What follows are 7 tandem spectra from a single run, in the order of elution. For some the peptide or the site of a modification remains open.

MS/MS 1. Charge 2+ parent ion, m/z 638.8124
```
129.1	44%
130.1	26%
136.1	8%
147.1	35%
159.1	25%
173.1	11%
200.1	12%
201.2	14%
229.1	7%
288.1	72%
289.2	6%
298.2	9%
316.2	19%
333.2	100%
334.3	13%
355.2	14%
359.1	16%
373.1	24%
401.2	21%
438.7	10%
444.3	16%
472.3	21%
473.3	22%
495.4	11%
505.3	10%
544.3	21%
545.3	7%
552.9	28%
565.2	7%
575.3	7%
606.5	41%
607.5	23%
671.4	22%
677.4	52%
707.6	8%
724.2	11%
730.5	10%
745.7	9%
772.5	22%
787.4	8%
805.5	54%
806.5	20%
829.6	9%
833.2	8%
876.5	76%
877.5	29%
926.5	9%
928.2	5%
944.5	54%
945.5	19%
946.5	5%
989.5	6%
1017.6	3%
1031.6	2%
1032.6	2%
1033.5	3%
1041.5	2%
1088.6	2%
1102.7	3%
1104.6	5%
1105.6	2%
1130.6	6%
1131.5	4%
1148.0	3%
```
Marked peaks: y1 (147.1), y2 (333.2), y4 (505.3), y5 (606.5), y6 (677.4), y7 (805.5), y8 (876.5), y9 (989.5), y9++ (495.4), y10 (1104.6), y10++ (552.9), b2 (173.1), b3 (288.1), b4 (401.2), b5 (472.3), b7 (671.4), b8 (772.5), b10 (944.5), b11 (1130.6), y1-H2O (129.1), y2-NH3 (316.2), y7-H2O (787.4), b10-H2O (926.5), a4 (373.1), a5 (444.3), immonium W (159.1), y7 isotope (806.5), y8 isotope (877.5), b10 isotope (945.5), y10 isotope (1105.6), b11 isotope (1131.5)
Top candidate: GDDIAKATGDWK
Chance of being right: 99%
Share of listed intensity explained: 74% | Peptide ends: one end was not made by the enzyme | Residues whose order the peaks leave open: G1-D2, G9-D10

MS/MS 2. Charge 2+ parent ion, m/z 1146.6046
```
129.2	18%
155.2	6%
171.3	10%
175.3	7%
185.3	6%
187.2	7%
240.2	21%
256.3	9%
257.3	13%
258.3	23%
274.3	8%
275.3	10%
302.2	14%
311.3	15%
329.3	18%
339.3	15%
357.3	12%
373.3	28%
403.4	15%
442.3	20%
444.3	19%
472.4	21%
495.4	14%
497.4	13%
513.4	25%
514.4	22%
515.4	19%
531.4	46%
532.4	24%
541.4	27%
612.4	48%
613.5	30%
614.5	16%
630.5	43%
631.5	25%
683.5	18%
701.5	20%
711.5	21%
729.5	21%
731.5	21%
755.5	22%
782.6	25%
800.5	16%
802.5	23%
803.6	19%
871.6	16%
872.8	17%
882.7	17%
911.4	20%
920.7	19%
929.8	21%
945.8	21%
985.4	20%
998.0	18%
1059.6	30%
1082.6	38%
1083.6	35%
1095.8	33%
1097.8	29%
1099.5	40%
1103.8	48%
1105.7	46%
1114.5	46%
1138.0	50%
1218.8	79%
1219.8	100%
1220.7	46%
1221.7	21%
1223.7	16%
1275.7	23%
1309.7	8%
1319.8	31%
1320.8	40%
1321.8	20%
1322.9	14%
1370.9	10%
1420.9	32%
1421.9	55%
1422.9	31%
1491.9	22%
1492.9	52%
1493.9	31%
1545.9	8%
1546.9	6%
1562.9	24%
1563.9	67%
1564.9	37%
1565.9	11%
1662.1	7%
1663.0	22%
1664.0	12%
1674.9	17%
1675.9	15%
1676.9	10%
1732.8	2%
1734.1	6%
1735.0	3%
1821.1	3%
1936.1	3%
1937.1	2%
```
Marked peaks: y2 (275.3), y3 (403.4), y4 (531.4), y5 (630.5), y6 (731.5), y7 (802.5), y11 (1218.8), y12 (1319.8), y13 (1420.9), y14 (1491.9), y15 (1562.9), y16 (1662.1), b2 (171.3), b3 (258.3), b4 (357.3), b5 (472.4), b8 (729.5), b9 (800.5), b10 (871.6), y1-H2O (129.2), y2-H2O (257.3), y4-H2O (513.4), y15-NH3 (1545.9), b3-H2O (240.2), b4-H2O (339.3), b6-H2O (541.4), b8-H2O (711.5), b9-H2O (782.6), a4 (329.3), a5 (444.3), a8 (701.5), b7-H2O or y5-H2O (612.4), prec-NH3++ (1138.0), y15-NH3 isotope (1546.9)
Top candidate: VASVDSAVAATTPTSMATVQKQK as its M+1 isotope
Chance of being right: 90%
Could also be: VASVDSAVAATTPTSMATVQ(+0.98)KQK (prob. 5%)
Share of listed intensity explained: 35% | Residues whose order the peaks leave open: V1-A2, S6-A7, P13-M16, Q22-K23

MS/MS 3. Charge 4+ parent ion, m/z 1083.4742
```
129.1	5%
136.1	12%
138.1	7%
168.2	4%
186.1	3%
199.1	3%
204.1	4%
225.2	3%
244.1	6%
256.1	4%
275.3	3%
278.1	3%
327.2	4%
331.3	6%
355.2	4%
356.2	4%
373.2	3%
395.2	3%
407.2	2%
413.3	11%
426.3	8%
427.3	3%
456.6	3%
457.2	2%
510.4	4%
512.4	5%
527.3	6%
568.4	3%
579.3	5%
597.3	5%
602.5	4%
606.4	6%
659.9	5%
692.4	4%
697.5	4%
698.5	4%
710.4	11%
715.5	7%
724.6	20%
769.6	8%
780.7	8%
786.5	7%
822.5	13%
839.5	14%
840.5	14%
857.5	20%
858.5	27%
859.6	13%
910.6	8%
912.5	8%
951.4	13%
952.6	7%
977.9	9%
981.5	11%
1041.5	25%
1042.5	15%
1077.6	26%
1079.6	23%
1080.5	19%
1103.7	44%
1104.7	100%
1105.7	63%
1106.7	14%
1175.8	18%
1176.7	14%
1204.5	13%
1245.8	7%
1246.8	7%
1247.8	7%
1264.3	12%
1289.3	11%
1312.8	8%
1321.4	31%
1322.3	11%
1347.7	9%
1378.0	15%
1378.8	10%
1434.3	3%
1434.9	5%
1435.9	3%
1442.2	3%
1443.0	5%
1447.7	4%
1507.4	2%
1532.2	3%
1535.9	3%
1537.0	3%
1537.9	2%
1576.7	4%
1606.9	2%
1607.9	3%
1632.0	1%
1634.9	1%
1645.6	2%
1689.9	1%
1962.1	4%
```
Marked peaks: y2 (275.3), y5 (606.4), y7 (822.5), y8 (951.4), y10++ (568.4), y22++ (1264.3), y23++ (1321.4), y24++ (1378.0), y25++ (1442.2), b2 (225.2), b5 (510.4), b6 (597.3), b7 (710.4), b9 (912.5), b10 (1041.5), b11 (1204.5), b12++ (659.9), b13 (1447.7), b13++ (724.6), b14 (1576.7), b15 (1689.9), y1-H2O (129.1), b4-H2O (395.2), b6-H2O (579.3), b7-H2O (692.4), b4 or b8++ (413.3), immonium Y (136.1), y8 isotope (952.6), b10 isotope (1042.5)
Top candidate: HSTSPSLDSEYNEELNEDDSQSDEKDQDAIETDAM(+15.99)IKK as its M+1 isotope
Chance of being right: 90%
Share of listed intensity explained: 28% | Residues whose order the peaks leave open: H1-S2, T3-P5, D8-S9, E17-D28, A29-I30, T32-D33, A34-I36

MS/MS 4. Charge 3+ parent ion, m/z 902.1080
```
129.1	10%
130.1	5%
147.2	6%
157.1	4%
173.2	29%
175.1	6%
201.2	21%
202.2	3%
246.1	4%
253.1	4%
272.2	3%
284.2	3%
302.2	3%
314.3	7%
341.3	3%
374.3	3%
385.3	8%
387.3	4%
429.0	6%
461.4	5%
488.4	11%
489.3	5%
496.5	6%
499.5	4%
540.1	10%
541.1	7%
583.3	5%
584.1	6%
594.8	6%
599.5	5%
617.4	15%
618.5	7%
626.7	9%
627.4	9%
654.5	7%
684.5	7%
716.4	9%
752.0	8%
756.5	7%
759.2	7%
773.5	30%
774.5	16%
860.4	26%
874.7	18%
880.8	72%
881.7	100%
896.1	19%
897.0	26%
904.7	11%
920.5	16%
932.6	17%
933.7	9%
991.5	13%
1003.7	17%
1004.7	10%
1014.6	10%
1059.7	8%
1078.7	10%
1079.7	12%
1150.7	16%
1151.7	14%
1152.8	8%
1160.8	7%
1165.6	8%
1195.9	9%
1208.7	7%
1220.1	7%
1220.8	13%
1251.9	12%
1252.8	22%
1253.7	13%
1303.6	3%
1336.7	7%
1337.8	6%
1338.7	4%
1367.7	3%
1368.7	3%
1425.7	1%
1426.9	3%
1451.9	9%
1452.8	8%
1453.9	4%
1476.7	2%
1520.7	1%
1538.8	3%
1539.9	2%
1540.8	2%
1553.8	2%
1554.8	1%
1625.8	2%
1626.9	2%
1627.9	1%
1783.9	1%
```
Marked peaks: y1 (147.2), y3 (374.3), y4 (488.4), y5 (617.4), y6 (716.4), y7 (773.5), y7++ (387.3), y8 (920.5), y9 (991.5), y9++ (496.5), y10 (1078.7), y10++ (540.1), y11++ (583.3), y12++ (626.7), y13 (1367.7), y13++ (684.5), y15 (1553.8), y22++ (1195.9), y23++ (1251.9), b2 (201.2), b3 (314.3), b4 (385.3), b6 (654.5), b8 (932.6), b9 (1003.7), b10 (1150.7), b12 (1336.7), b13 (1451.9), b14 (1538.8), b15 (1625.8), b17 (1783.9), y1-H2O (129.1), y5-H2O (599.5), y7-NH3 (756.5), a2 (173.2), a8 (904.7), y11 or b22++ (1165.6), prec-H2O+++ (896.1), y5 isotope (618.5), y7 isotope (774.5), b8 isotope (933.7), b9 isotope (1004.7), b10 isotope (1151.7), b12 isotope (1337.8), b13 isotope (1452.8), b14 isotope (1539.9), y15 isotope (1554.8), b15 isotope (1626.9)
Top candidate: TVLAIRYDAFGEDSSSAM(+15.99)GVENRAK as its M+1 isotope
Chance of being right: 99%
Share of listed intensity explained: 49% | Residues whose order the peaks leave open: T1-V2, I5-R6, Y7-D8, G11-E12, R23-A24

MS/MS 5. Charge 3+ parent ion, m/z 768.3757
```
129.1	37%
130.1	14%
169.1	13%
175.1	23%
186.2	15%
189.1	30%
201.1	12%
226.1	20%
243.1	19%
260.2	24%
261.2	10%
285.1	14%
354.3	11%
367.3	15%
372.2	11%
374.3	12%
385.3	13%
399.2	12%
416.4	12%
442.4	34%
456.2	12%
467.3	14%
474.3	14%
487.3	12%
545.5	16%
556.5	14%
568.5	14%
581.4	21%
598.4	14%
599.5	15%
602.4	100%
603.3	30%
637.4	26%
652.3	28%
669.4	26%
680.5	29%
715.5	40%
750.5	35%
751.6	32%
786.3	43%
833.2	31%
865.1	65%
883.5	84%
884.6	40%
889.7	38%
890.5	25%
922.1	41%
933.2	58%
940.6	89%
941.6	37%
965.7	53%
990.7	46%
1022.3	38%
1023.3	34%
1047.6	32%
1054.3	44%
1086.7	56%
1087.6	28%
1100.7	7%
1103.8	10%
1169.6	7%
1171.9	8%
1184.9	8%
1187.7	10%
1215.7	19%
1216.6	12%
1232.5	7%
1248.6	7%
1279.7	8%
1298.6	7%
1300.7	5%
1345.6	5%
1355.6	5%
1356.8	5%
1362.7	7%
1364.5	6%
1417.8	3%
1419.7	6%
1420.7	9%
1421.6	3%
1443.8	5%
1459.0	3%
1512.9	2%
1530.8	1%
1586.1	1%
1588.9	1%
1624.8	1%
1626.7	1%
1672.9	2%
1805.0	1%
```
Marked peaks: y1 (175.1), y4 (474.3), y5 (545.5), y6 (602.4), y7 (715.5), y8 (786.3), y9 (883.5), y9++ (442.4), y10 (940.6), y15 (1443.8), y17++ (865.1), y20++ (1022.3), b2 (189.1), b3 (260.2), b4 (374.3), b10 (1047.6), b12 (1215.7), b13 (1362.7), b14 (1419.7), y3-H2O (399.2), y4-H2O (456.2), b3-NH3 (243.1), b12-H2O++ (599.5), b13-NH3 (1345.6), y6 isotope (603.3), y9 isotope (884.6), y10 isotope (941.6), b12 isotope (1216.6)
Top candidate: MGANSLERMGPAM(+15.99)GPALGAGIER as its M+1 isotope
Chance of being right: 98%
Share of listed intensity explained: 45% | Residues whose order the peaks leave open: M1-G2, S5-L6, E7-R8, M9-G10, P11-A12, G20-E22

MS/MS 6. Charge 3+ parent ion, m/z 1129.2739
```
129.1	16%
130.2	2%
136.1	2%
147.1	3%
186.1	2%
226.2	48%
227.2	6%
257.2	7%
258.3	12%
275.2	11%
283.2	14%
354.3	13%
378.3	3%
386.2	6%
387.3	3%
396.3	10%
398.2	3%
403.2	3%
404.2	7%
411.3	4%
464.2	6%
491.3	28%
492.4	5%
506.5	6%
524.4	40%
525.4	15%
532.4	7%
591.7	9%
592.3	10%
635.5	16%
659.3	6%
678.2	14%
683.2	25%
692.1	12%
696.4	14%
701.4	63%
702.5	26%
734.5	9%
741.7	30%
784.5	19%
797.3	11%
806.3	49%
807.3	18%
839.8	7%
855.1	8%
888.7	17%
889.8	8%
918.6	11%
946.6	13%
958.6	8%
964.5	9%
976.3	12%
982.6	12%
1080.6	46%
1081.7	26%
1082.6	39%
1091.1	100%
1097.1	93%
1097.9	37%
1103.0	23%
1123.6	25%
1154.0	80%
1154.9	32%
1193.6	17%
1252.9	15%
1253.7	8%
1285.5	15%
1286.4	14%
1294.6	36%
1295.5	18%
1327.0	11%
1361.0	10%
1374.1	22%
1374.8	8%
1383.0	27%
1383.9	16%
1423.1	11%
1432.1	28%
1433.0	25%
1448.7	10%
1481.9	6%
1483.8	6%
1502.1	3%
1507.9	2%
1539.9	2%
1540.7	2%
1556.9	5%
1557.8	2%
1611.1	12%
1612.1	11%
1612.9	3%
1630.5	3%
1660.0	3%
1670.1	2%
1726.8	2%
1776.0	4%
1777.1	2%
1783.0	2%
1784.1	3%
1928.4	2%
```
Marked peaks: y1 (147.1), y2 (275.2), y3 (404.2), y4 (491.3), y6 (701.4), y9 (1080.6), y10 (1193.6), y15 (1776.0), y15++ (888.7), y23++ (1327.0), y25++ (1432.1), b4 (396.3), b5 (524.4), b7 (734.5), b9 (946.6), b12++ (635.5), b13++ (692.1), b14 (1481.9), b14++ (741.7), b15 (1611.1), b15++ (806.3), b18++ (976.3), b21++ (1154.0), b23++ (1252.9), b26++ (1448.7), y2-H2O (257.2), y2-NH3 (258.3), y3-H2O (386.2), y7-H3PO4 (784.5), y9-H3PO4 (982.6), b4-H2O (378.3), b5-H2O (506.5), b24-H3PO4++ (1294.6), b17++ or a9 (918.6), y19++ or y20-H3PO4++ (1103.0), prec-H2O+++ (1123.6), b5 isotope (525.4), y6 isotope (702.5), y9 isotope (1081.7), b15 isotope (1612.1), y15 isotope (1777.1)
Top candidate: IGPKKPLPDHVSIVEPKDEILPTT(+79.97)PISEQK
Chance of being right: 95%
Share of listed intensity explained: 50% | Residues whose order the peaks leave open: I1-K4, P6-L7, P8-D9, H10-S12, P16-D18, E19-I20, P22-T23, P25-I26

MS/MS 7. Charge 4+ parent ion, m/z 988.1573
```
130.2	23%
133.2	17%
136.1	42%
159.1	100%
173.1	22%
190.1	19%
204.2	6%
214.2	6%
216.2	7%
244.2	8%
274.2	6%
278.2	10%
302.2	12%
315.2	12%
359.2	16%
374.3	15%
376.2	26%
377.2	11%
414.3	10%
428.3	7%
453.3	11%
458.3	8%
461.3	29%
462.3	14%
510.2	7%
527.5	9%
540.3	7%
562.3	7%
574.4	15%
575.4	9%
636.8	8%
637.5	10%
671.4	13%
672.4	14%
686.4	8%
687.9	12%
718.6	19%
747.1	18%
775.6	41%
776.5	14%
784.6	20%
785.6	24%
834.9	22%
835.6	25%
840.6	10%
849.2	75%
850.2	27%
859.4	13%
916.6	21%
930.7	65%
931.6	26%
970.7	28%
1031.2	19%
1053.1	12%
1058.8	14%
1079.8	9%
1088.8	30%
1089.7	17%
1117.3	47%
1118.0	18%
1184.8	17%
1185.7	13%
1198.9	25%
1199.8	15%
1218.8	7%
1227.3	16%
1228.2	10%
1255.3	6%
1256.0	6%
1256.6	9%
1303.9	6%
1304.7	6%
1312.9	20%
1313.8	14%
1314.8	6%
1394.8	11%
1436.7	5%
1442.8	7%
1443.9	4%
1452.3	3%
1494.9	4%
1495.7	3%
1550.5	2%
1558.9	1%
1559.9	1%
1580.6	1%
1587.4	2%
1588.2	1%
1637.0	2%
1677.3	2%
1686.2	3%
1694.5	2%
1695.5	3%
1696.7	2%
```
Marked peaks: y1 (133.2), y2 (190.1), y3 (376.2), y4 (562.3), b4++ (130.2), b6 (453.3), b7 (510.2), b16++ (636.8), b17++ (718.6), b18++ (747.1), b19++ (775.6), b20++ (849.2), b21++ (930.7), b23++ (1031.2), b23+++ (687.9), b24++ (1088.8), b25++ (1117.3), b26++ (1198.9), b27++ (1227.3), b29++ (1312.9), b32++ (1494.9), y2-NH3 (173.1), y3-NH3 (359.2), b10 or b20-NH3++ (840.6), immonium Y (136.1), immonium W (159.1)
Top candidate: SGGGGHGSSRGFGGGGYGGFYNSDGYGGNYNSQGVDWWGN as its M+1 isotope
Chance of being right: 80%
Could also be: SGGGGHGSSRGFGGGGYGGFYN(+0.98)SDGYGGNYNSQGVDWWGN (prob. 15%)

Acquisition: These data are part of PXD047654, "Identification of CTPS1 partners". The origin of the sample is Homo sapiens. The study asks which proteins associate with the CTP synthetase CTPS1. GFP-tagged CTPS1 or GFP alone was stably expressed in CTPS1-knockout HEK293T cells and pulled down with anti-GFP beads for interactor identification by LC-MS/MS, with four independent samples per bait. Conditions of this sample: strain: HEK293T; material: cells; extract: GFP-Trap immunoprecipitate, on-bead tryptic digest. Protease used: trypsin. Instrument used: Orbitrap Fusion. Fragmentation used: HCD. Low-resolution MS/MS; allow 0.5 m/z on fragment masses.